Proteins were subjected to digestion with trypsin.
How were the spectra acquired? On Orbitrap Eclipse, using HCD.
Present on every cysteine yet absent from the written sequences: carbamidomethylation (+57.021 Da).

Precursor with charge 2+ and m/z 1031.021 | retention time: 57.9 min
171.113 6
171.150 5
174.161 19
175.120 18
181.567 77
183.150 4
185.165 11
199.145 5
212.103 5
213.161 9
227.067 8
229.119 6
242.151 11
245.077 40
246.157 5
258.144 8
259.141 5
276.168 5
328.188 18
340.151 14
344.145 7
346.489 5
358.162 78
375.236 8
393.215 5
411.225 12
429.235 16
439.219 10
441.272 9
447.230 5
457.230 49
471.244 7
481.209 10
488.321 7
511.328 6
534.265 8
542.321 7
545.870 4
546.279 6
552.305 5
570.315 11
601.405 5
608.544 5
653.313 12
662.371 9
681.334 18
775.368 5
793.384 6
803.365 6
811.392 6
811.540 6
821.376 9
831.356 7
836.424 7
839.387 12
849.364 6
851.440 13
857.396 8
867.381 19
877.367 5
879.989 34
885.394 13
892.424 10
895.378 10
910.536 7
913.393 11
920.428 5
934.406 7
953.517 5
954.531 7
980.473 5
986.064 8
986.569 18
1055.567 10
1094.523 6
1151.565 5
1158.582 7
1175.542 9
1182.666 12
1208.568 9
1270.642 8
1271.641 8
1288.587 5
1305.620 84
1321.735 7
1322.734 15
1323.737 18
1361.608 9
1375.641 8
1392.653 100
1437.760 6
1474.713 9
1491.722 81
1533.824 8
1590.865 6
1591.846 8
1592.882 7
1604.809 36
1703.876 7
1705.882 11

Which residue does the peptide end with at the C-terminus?
R, that is, arginine.

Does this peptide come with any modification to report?
Yes, it bears acetylation on K12.

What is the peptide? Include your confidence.
EDLVIVSPNNEK(+42.01)FSSNAR
Match confidence: 0.99

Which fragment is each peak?
175.120 [y1], 246.157 [y2], 447.230 [y4], 534.265 [y5], 681.334 [y6], 851.440 [y7], 980.473 [y8], 1094.523 [y9], 1208.568 [y10], 1305.620 [y11], 653.313 [y11++], 1392.653 [y12], 1491.722 [y13], 1604.809 [y14], 1703.876 [y15], 245.077 [b2], 358.162 [b3], 457.230 [b4], 570.315 [b5], 1288.587 [y11-NH3], 227.067 [b2-H2O], 340.151 [b3-H2O], 439.219 [b4-H2O], 552.305 [b5-H2O], 429.235 [a4], 542.321 [a5], 185.165 [internal LV-CO], 212.103 [internal PN], 213.161 [internal LV], 229.119 [internal DL], 328.188 [internal DLV], 441.272 [internal DLVI]

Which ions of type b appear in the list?
b2, b3, b4 and b5.

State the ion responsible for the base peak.
That peak, m/z 1392.653, is y12: the last 12 residues (SPNNEKFSSNAR), charge 1+.